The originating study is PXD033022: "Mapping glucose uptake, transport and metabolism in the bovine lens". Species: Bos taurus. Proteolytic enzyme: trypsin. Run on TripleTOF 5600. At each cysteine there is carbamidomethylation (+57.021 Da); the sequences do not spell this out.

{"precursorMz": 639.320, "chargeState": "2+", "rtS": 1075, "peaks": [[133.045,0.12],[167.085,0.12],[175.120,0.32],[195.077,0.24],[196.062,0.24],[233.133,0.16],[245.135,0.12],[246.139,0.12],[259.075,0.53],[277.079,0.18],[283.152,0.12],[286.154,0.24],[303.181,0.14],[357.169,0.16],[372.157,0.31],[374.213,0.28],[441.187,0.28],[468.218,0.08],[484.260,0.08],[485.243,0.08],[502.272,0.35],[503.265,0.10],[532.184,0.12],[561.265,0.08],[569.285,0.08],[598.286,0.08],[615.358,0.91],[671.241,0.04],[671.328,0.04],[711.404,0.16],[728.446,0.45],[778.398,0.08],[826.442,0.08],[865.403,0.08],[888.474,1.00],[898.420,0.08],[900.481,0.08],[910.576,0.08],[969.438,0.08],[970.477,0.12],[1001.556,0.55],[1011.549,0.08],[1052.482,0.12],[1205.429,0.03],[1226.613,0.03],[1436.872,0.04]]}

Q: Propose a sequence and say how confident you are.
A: EM(ox)ICLLQAQR
Match confidence: confident, 99%

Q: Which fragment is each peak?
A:
133.05 → imm C(cam)
175.12 → y1
259.08 → b2-H2O
286.15 → y2-NH3
303.18 → y2
372.16 → b3-H2O
374.21 → y3
484.26 → y4-H2O
485.24 → y4-NH3
502.27 → y4
532.18 → b4-H2O
615.36 → y5
711.40 → y6-NH3
728.45 → y6
888.47 → y7
1001.56 → y8

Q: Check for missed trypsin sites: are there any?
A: No.

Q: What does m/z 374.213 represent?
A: m/z 374.213, ion y3, the last 3 residues (AQR), charge 1+.